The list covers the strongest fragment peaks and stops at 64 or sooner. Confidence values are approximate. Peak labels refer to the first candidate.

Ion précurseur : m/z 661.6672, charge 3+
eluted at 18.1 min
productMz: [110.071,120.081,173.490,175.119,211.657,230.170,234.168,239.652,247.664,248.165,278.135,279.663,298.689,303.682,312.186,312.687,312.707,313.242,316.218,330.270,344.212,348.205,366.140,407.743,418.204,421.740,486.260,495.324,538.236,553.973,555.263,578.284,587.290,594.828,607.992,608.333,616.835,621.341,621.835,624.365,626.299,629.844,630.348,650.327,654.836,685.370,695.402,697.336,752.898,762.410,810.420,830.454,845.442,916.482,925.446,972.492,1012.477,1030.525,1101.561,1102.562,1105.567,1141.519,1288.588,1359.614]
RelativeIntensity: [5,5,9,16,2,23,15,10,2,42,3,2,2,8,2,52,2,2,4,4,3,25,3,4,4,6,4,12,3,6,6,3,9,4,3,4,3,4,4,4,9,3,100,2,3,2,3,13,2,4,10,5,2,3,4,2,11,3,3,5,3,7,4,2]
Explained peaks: 110.071 = Imm-H, 120.081 = Imm-F, 175.119 = y1, 230.170 = intact tag, 239.652 = b2-NH3++, 248.165 = b2++, 278.135 = y4++, 303.682 = b3-H2O++, 312.687 = b3++, 330.270 = a1, 348.205 = b4++, 418.204 = y3, 421.740 = b5++, 486.260 = b6++, 495.324 = b2, 538.236 = y4-NH3, 555.263 = y4, 578.284 = b8-H2O++, 587.290 = b8++, 624.365 = b3, 626.299 = y5, 695.402 = b4, 697.336 = y6, 810.420 = y7, 925.446 = y8, 1012.477 = y9, 1141.519 = y10, 1288.588 = y11, 1359.614 = y12
Peptide: (+229.16)-KHEAFESDLAAHQDR
Estimated confidence: 0.60
Alternative assignments: K(+229.16)HEAFESDLAAHQDR - 0.40
Localization is not certain.
Protein: Actinin, alpha 4 (ACTN4, A0A0B8S0C5)
Precursor neutral mass: 1981.980 Da

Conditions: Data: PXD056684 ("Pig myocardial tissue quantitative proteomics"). Sample: Sus scrofa domesticus. Sample details: strain: Large White; material: myocardial tissue. Peptides were produced with trypsin as the protease. MS/MS on Orbitrap Fusion, fragmentation by HCD.